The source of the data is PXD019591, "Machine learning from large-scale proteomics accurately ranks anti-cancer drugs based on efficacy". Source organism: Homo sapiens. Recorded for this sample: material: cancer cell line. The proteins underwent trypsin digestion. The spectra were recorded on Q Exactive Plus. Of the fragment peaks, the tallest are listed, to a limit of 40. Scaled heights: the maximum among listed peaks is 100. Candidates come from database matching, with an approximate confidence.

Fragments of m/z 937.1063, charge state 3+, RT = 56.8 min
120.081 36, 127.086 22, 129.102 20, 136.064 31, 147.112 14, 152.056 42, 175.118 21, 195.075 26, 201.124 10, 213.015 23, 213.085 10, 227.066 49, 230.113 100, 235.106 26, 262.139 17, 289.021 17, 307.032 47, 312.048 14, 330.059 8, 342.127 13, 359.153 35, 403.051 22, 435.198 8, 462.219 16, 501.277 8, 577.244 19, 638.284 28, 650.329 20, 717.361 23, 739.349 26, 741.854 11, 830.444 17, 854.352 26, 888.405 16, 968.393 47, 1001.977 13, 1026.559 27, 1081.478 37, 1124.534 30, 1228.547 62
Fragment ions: 120.081 Imm-F, 129.102 y1-H2O, 147.112 y1, 213.085 b2-NH3, 230.113 b2, 235.106 internal FS, 262.139 y2, 342.127 b3-NH3, 359.153 b3, 462.219 y4, 577.244 y5, 739.349 internal PTQQHF, 741.854 b13 2+, 854.352 y7, 968.393 y8, 1081.478 y9, 1228.547 y10
Assignment: TQEPTQQHFSVAQVFLNNYDAEN(+0.98)K
Estimated probability: 90%
Theoretical neutral mass: 2808.2991 Da
Precursor mass error: -0.7 ppm
Explained intensity: 50%
Protein match: Myeloblastin (PRTN3, P24158)
Residues: 92-115
Taxon: Homo sapiens
Stretches of unproven order: T1-Q2, P4-Q13, N18-Y19, A21-E22